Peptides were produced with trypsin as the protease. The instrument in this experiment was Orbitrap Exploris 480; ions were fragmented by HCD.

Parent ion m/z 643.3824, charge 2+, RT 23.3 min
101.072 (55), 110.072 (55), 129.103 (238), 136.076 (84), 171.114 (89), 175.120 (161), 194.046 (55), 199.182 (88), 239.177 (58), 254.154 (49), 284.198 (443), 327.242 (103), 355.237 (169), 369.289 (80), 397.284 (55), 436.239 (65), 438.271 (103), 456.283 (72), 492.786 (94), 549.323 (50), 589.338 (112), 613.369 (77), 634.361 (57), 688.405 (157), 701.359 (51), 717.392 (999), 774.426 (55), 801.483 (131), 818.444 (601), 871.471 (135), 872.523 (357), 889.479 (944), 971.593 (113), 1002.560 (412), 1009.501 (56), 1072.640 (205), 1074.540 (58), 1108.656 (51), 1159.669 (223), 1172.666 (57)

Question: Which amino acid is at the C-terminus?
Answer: R, arginine.

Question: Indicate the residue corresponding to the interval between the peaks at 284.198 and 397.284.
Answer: The gap amounts to 113.086; the matching residue is leucine or isoleucine (L/I) at residue mass 113.084.

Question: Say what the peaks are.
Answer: 175.120 = y1, 717.392 = y7, 818.444 = y8, 889.479 = y9, 1002.560 = y10, 1172.666 = y12, 171.114 = b2, 284.198 = b3, 397.284 = b4, 871.471 = y9-H2O, 436.239 = y9-H2O 2+, 492.786 = y10-H2O 2+, 549.323 = y11-H2O 2+, 369.289 = a4, 355.237 = int(GIIA)

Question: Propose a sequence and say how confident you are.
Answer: IGIIATPSTVASR [99%]

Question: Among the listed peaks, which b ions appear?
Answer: b2, b3 and b4.

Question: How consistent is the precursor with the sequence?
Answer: Calc. m/z 643.3774, error +7.8 ppm.